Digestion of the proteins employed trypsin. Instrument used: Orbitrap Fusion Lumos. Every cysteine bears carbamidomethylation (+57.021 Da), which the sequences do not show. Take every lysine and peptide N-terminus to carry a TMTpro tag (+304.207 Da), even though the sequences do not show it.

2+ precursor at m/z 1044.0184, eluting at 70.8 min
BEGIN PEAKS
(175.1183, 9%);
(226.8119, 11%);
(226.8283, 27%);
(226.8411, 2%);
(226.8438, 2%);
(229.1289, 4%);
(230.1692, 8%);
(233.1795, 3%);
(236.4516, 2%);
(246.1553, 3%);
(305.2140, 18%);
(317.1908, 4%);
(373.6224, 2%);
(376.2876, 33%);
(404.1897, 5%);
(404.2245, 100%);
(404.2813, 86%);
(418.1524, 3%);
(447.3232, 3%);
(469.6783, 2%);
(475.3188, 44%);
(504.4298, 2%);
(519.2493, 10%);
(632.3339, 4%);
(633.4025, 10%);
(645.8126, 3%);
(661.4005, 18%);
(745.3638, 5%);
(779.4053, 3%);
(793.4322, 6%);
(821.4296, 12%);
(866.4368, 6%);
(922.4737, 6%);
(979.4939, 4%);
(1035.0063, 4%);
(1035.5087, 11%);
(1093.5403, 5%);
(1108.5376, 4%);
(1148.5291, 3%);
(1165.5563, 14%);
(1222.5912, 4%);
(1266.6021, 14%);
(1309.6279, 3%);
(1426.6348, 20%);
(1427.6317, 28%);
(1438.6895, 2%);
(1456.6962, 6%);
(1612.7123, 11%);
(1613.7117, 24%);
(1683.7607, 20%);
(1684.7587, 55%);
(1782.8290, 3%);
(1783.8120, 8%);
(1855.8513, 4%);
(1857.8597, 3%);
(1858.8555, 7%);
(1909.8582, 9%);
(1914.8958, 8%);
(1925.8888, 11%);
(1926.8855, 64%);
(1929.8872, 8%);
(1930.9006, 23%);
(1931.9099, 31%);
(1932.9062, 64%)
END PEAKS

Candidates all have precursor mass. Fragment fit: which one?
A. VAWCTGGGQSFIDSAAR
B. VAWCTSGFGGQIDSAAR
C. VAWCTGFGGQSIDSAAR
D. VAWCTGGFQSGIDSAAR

It is A, VAWCTGGGQSFIDSAAR.

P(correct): 0.99
Labelled peaks:
| m/z | ion |
|---|---|
| 175.1183 | y1 |
| 229.1289 | y2-NH3 |
| 246.1553 | y2 |
| 305.2140 | tag ion |
| 317.1908 | y3 |
| 376.2876 | a1 |
| 404.2245 | y4 |
| 404.2813 | b1 |
| 418.1524 | internal AWC |
| 447.3232 | a2 |
| 475.3188 | b2 |
| 519.2493 | y5 |
| 632.3339 | y6 |
| 633.4025 | a3 |
| 661.4005 | b3 |
| 779.4053 | y7 |
| 793.4322 | a4 |
| 821.4296 | b4 |
| 866.4368 | y8 |
| 922.4737 | b5 |
| 979.4939 | b6 |
| 1035.0063 | p-H2O^2 |
| 1035.5087 | p-NH3^2 |
| 1093.5403 | b8 |
| 1108.5376 | y11 |
| 1148.5291 | y12-NH3 |
| 1165.5563 | y12 |
| 1266.6021 | y13 |
| 1426.6348 | y14 |
| 1427.6317 | y14+i |
| 1612.7123 | y15 |
| 1683.7607 | y16 |